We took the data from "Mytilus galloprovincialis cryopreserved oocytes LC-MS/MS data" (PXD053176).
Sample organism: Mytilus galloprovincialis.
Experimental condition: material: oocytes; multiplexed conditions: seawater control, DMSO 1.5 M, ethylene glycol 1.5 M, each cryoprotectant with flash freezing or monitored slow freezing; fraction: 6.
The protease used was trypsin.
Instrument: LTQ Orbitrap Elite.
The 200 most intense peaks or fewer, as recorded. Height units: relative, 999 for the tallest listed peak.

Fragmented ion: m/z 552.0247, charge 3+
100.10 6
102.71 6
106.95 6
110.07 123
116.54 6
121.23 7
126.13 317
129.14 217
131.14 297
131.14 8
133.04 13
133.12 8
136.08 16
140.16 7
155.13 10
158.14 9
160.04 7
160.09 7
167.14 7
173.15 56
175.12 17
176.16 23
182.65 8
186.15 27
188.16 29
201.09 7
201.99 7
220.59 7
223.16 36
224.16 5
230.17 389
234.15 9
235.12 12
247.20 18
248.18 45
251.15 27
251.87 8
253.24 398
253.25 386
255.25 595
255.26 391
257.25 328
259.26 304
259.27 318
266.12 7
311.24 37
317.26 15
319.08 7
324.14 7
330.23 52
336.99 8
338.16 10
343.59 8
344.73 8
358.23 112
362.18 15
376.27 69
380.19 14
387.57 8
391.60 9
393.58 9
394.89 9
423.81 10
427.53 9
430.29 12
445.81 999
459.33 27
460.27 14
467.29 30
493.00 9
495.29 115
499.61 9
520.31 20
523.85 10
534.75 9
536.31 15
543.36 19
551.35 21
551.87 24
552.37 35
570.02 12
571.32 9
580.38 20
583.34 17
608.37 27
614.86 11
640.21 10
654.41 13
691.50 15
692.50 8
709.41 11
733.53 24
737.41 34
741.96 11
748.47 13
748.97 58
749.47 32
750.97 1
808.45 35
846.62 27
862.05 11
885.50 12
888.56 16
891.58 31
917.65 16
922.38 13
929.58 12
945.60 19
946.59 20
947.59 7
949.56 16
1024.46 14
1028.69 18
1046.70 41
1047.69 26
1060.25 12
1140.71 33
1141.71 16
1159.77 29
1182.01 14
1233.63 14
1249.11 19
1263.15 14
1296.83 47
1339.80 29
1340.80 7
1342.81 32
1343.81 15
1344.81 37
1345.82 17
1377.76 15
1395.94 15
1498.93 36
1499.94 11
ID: (tmt)-QHIEALK(tmt)K(tmt)
Match probability: 0.90
Other possibilities: none close
Chemical formula: C67[13C]12H135N16[15N]3O18
Theoretical neutral mass: 1653.0546 Da
Mass error: -1.4 ppm
Explained intensity: 28%
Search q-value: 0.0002
From protein: MICOS complex subunit MIC60 (MGAL_10B032260, A0A8B6F587)
Protein positions: 224-231
Taxon: Mytilus galloprovincialis
Neutral mass: 1653.052 Da
Peak annotations: 230.17 -> tag ion, 126.13 -> reporter, 131.14 -> reporter, 129.14 -> reporter, 110.07 -> immonium H, 495.29 -> b2+, 358.23 -> b1+, 376.27 -> y1+, 330.23 -> a1+, 1296.83 -> y7+, 1046.70 -> y5+, 808.45 -> b5+, 737.41 -> b4+, 467.29 -> a2+, 1159.77 -> y6+, 846.62 -> y3+, 459.33 -> y4++, 608.37 -> b3+, 733.53 -> y2+, 580.38 -> y6++, 1028.69 -> y5-H2O+, 917.65 -> y4+, 709.41 -> a4+, 423.81 -> y3++, 523.85 -> y5++, 131.14 -> reporter